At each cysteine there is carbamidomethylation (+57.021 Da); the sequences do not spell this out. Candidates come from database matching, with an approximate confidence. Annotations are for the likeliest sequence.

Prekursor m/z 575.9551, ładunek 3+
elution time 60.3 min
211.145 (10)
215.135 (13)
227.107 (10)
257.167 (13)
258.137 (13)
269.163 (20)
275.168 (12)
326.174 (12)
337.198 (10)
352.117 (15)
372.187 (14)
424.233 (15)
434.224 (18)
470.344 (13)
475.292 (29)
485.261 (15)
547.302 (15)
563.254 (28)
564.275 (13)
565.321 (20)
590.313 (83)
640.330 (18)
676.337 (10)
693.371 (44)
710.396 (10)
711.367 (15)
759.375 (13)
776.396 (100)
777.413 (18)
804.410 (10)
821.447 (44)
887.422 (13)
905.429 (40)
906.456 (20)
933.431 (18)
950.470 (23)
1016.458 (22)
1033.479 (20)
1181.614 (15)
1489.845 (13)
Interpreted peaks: 776.40 y6, 590.31 y5, 693.37 b7, 905.43 y7, 475.29 y4, 950.47 b9, 1016.46 y8-NH3, 1033.48 y8, 933.43 b9-NH3, 547.30 b6-H2O, 759.38 y6-NH3, 887.42 y7-H2O, 275.17 y2, 676.34 b7-NH3, 804.41 b8-NH3
Proposed peptide: GGLHSLQQEWDSLQK
Reliability: 90%
Calculated mass: 1724.8482 Da
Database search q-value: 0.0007
Residues whose order the peaks leave open: G1-Q7, S12-L13, Q14-K15

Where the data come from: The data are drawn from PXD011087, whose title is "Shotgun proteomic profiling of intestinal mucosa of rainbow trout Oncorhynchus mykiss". In terms of species, the sample is from Oncorhynchus mykiss. Posterior intestinal mucosa scraped, pooled from 3 fish, lysed in urea/thiourea/CHAPS buffer, FASP digestion with trypsin/Lys-C, iRT peptides spiked; microflow C18 LC on TripleTOF 5600+, information-dependent acquisition (Top-40) for library, SWATH for quantification. Sample details: material: posterior intestinal mucosa; treatment: Yersinia ruckeri biotype 2 (A7959-11) bath exposure; time: 3 days post exposure; extract: FASP tryptic digest. The enzyme used for digestion was trypsin. Data were collected on TripleTOF 5600.